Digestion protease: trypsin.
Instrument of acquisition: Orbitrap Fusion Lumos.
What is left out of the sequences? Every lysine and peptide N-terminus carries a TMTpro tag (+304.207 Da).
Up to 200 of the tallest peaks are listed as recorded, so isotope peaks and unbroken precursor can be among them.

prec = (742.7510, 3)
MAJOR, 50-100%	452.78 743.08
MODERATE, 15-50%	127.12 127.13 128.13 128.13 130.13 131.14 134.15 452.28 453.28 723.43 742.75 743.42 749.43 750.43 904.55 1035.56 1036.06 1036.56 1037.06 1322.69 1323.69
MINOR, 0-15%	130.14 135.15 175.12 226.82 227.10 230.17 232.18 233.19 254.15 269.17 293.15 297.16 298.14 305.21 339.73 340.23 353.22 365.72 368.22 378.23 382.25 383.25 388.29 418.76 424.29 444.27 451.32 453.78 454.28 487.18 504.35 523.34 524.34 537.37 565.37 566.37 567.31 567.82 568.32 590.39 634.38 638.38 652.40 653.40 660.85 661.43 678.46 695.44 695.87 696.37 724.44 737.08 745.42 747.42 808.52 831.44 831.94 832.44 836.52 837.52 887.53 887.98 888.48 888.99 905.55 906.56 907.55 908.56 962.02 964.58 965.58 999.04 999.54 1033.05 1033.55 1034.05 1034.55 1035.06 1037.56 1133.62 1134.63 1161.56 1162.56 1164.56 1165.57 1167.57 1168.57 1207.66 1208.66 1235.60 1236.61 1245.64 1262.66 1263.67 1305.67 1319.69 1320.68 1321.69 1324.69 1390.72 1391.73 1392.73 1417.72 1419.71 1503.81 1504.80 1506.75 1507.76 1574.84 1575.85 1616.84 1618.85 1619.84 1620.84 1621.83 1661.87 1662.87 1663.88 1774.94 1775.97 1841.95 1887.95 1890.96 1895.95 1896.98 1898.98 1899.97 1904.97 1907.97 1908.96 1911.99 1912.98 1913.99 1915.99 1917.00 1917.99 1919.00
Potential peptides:
1. FLSALAGENDPEAKR, 0.99
Calculated monoisotopic mass: 2225.2301 Da
Bond coverage: 12 of 14
Residues the ladder does not order: P11-E12, A13-K14
Marked peaks: {"743.08": "p+++ M+1", "452.78": "y5++", "453.28": "y5++ M+1", "131.14": "reporter", "742.75": "p+++", "127.13": "reporter", "743.42": "p+++ M+2", "130.13": "reporter", "127.12": "reporter", "128.13": "reporter", "128.13": "reporter", "134.15": "reporter", "904.55": "y5+", "452.28": "b1+", "723.43": "b4+", "1323.69": "b10+ M+1", "1322.69": "b10+", "905.55": "y5+ M+1", "836.52": "b5+", "652.40": "b3+", "565.37": "b2+", "130.14": "reporter", "907.55": "b6+", "1319.69": "y9+", "888.48": "y14++ M+1", "339.73": "y3++", "1391.73": "y10+ M+1", "1390.72": "y10+", "175.12": "y1+", "305.21": "tag ion", "724.44": "b4+ M+1", "424.29": "a1+", "837.52": "b5+ M+1", "453.78": "y5++ M+2", "1320.68": "y9+ M+1", "887.53": "y5-NH3+", "1662.87": "y13+ M+1", "444.27": "y5-NH3++", "737.08": "p-NH3+++", "887.98": "y14++", "831.94": "y13++ M+1", "1504.80": "y11+ M+1", "567.31": "y7++", "831.44": "y13++", "1661.87": "y13+", "135.15": "reporter", "1503.81": "y11+", "1575.85": "y12+ M+1", "1133.62": "y7+", "908.56": "b6+ M+1", "653.40": "b3+ M+1", "678.46": "y3+", "1324.69": "b10+ M+2", "566.37": "b2+ M+1", "696.37": "y10++ M+1", "1574.84": "y12+", "661.43": "y3-NH3+", "888.99": "y14++ M+2", "964.58": "b7+", "567.82": "y7++ M+1", "695.44": "a4+", "634.38": "b3-H2O+", "537.37": "a2+", "965.58": "b7+ M+1", "695.87": "y10++", "832.44": "y13++ M+2", "808.52": "a5+", "1134.63": "y7+ M+1", "568.32": "y7++ M+2", "454.28": "y5++ M+3", "1392.73": "y10+ M+2", "590.39": "y2-NH3+", "906.56": "y5+ M+2", "340.23": "y3++ M+1", "1263.67": "y8+ M+1", "227.10": "int(PE)", "1321.69": "y9+ M+2", "298.14": "int(PEA)", "1262.66": "y8+", "1663.88": "y13+ M+2", "1207.66": "b9+", "504.35": "int(AK)", "1208.66": "b9+ M+1", "1245.64": "y8-NH3+"}